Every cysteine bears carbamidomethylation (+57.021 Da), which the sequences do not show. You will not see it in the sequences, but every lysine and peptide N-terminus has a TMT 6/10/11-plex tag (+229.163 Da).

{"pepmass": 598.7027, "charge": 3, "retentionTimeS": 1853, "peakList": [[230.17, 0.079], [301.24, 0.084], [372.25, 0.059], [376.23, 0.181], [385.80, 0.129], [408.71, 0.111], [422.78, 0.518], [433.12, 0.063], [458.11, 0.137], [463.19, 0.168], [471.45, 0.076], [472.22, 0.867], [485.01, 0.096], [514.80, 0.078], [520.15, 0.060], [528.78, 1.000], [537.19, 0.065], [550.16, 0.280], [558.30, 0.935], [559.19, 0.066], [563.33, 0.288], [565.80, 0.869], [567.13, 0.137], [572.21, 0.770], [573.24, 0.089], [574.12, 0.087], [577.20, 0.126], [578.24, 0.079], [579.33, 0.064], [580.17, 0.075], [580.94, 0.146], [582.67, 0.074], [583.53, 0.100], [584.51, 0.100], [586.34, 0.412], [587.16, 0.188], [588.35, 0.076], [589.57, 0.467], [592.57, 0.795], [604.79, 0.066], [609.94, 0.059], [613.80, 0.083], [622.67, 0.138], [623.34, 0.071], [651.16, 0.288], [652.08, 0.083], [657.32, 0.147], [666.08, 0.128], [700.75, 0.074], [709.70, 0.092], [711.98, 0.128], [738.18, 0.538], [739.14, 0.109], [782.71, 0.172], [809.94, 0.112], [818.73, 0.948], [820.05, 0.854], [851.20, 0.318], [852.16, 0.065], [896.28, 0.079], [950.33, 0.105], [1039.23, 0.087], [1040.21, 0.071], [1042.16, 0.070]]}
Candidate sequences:
1) KQEVISTSSK: 99%
Elemental formula: C70[13C]12H143N16[15N]3O24
Calculated mass: 1793.0867 Da
Precursor mass error: -0.2 ppm
Share of listed intensity explained: 47%
Bonds covered: 7 of 9
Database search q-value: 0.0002
Source protein: Small ribosomal subunit protein RACK1 (Rack1, P68040)
Position in protein: 271-280
Taxon: Mus musculus
Neutral mass: 1793.086 Da
Specificity: one end was not made by the enzyme
Stretches of unproven order: K1-E3
Fragment ions:
y1	376.23
b3^2	422.78
y2	463.19
b4^2	472.22
b5^2	528.78
y3	550.16
b6-18^2	563.33
b6^2	572.21
prec-18^3	592.57
b7-18^2	613.80
b7^2	622.67
y4	651.16
y4 isotope	652.08
b8-18^2	657.32
b8^2	666.08
b9-18^2	700.75
b9^2	709.70
y5	738.18
y5 isotope	739.14
y6	851.20
y6 isotope	852.16
y7	950.33

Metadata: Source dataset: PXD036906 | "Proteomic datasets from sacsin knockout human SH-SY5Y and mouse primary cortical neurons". Organism(s): Mus musculus. Digestion was done with trypsin. Fragmentation was done with CID. Fragment m/z values are accurate only to about 0.5.